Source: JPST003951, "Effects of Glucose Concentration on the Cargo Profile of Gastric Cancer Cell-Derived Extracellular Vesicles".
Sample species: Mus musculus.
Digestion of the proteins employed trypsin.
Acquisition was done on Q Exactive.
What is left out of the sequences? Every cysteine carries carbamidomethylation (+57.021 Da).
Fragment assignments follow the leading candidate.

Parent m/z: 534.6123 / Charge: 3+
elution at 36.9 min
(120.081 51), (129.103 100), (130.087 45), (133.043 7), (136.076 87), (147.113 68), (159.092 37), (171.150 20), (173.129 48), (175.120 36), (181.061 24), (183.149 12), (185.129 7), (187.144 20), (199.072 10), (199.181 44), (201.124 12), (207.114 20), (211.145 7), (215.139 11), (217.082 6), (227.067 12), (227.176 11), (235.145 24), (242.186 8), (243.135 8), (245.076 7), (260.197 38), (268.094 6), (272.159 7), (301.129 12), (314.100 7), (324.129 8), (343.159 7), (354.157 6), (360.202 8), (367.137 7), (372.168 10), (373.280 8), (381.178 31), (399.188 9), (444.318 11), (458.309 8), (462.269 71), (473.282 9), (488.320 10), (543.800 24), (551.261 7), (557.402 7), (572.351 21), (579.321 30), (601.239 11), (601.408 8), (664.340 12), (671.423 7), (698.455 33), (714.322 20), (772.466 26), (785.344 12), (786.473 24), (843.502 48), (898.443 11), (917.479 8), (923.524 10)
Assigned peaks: 147.113 is y1; 260.197 is y2; 373.280 is y3; 187.144 is y3(2+); 444.318 is y4; 557.402 is y5; 786.473 is y7; 923.524 is y8; 462.269 is y8(2+); 543.800 is y9(2+); 579.321 is y10(2+); 245.076 is b2; 129.103 is y1-18; 130.087 is y1-17; 242.186 is y2-18; 227.067 is b2-18; 314.100 is b3-18; 217.082 is a2; 272.159 is SLA internal; 343.159 is NDI internal; 367.137 is HND internal; 372.168 is AYH internal; 136.076 is immonium Y
Proposed peptide: EDSLAYHNDIALLK
How sure: high, 99%
Calculated monoisotopic mass: 1600.8097 Da
Mass error: +3.4 ppm
Bond coverage: 10 of 13
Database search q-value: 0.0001
Protein match: Urokinase-type plasminogen activator (Plau, P06869)
Protein positions: 269-282
Taxon: Mus musculus